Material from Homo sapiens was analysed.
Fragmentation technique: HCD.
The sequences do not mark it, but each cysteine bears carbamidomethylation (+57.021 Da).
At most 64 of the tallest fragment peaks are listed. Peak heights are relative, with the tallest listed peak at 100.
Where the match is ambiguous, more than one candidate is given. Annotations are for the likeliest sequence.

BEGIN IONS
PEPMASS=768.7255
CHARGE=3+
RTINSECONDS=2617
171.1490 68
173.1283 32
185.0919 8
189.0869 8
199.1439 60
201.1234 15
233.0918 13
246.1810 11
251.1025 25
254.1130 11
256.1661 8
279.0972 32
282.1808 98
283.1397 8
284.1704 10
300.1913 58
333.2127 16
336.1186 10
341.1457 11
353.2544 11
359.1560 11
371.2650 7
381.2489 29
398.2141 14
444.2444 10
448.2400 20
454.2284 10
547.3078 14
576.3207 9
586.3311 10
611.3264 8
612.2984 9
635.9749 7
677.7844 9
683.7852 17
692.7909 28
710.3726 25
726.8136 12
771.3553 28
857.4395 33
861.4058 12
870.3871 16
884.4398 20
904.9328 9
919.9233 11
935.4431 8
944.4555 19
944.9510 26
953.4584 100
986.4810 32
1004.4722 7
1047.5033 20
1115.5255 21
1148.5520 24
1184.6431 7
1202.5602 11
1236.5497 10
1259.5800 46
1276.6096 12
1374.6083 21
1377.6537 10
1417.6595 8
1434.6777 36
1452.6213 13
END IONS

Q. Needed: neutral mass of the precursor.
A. Subtract 1.00728 from the m/z and multiply the result by 3: 2303.155 Da.

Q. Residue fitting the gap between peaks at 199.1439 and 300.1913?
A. The residue mass of threonine (T) is 101.0477, which matches the gap of 101.0474.

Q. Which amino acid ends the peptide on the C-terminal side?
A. K = lysine.

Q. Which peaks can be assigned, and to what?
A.
171.1490	a2
173.1283	internal-VT-CO
185.0919	internal-PS
199.1439	b2
201.1234	internal-VT
282.1808	b3-H2O
284.1704	y2
300.1913	b3
359.1560	internal-PSSS
381.2489	b4-H2O
398.2141	y3
611.3264	y5
771.3553	y6
884.4398	y7
904.9328	y16++
944.4555	y17-H2O++
944.9510	y17-NH3++
953.4584	y17++
1047.5033	y8
1148.5520	y9
1259.5800	y10-NH3
1276.6096	y10
1377.6537	y11
1417.6595	y12-NH3
1434.6777	y12

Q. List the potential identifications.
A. VVTVPSSSLGTQTYICNVNHK
Certainty: high
Competing matches: none close

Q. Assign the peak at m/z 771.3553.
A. m/z 771.3553 is due to y6, that is, the last 6 residues (CNVNHK), charge 1+.

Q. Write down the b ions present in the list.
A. b2 and b3.